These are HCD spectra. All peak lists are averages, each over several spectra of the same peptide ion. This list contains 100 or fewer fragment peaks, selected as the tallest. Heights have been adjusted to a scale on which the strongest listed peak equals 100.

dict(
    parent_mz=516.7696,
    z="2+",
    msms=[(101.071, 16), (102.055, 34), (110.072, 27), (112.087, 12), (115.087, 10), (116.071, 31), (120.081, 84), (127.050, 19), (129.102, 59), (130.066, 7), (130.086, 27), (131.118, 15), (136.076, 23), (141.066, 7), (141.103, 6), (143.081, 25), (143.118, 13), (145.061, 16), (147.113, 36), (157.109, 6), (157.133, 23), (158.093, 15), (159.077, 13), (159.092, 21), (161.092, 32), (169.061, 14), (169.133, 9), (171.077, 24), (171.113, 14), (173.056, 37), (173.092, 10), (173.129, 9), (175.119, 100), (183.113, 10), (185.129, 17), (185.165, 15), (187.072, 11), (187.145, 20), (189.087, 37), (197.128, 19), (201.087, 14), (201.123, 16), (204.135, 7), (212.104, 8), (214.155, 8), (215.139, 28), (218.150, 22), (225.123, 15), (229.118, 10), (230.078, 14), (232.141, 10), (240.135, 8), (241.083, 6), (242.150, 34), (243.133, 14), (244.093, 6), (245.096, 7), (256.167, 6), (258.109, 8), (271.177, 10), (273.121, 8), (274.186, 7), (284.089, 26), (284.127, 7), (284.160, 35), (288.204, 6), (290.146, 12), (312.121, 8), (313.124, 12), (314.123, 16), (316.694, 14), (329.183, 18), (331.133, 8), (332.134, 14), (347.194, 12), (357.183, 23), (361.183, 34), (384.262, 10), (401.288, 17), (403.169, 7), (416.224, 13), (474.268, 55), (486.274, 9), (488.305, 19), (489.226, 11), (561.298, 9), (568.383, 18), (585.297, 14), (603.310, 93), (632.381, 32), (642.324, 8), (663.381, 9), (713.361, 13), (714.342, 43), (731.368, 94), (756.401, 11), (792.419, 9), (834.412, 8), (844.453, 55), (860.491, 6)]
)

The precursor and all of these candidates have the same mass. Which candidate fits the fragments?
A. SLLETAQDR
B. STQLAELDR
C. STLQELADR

STLQELADR, candidate C. How many b and y ions does each candidate match? 4 for A, 5 for B and 8 for C.

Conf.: very high, 99%
Peaks accounted for:
101.071  Imm-Q
102.055  Imm-E
112.087  Imm-R-NH3
157.109  y1-H2O
158.093  y1-NH3
161.092  a2
171.077  b2-H2O
175.119  y1
189.087  b2
273.121  y2-NH3
284.160  b3-H2O
290.146  y2
357.183  y6-H2O++
361.183  y3
474.268  y4
585.297  y5-H2O
603.310  y5
713.361  y6-H2O
714.342  y6-NH3
731.368  y6
844.453  y7